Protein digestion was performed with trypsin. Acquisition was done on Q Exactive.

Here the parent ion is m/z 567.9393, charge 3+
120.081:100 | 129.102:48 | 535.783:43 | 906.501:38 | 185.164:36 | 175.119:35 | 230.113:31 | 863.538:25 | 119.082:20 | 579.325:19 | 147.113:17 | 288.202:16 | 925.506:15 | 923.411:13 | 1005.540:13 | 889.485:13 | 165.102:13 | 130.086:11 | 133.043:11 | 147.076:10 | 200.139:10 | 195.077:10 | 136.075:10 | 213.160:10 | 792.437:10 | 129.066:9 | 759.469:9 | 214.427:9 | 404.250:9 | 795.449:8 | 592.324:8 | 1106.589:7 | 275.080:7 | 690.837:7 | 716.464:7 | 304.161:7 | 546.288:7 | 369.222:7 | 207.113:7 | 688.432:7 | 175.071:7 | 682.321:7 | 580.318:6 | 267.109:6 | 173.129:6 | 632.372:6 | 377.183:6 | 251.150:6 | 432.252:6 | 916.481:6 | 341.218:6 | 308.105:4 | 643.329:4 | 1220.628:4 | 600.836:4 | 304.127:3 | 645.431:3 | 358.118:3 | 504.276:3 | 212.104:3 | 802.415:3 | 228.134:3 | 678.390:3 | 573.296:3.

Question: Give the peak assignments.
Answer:
- 175.119: y1
- 304.161: y2
- 432.252: y3
- 579.325: y4
- 678.390: y5
- 792.437: y6
- 1005.540: y8
- 1106.589: y9
- 1220.628: y10
- 690.837: y11(2+)
- 175.071: b2
- 682.321: y11-17(2+)
- 304.127: b3-18
- 147.076: a2
- 120.081: imm. F
- 133.043: imm. C(cam)

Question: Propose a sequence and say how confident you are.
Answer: {"SSFC(+57.02)NTVNNVFKER": "near certain, 99%"}

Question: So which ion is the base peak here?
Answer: The peak at m/z 120.081 comes from imm. F, that is, the immonium ion of phenylalanine.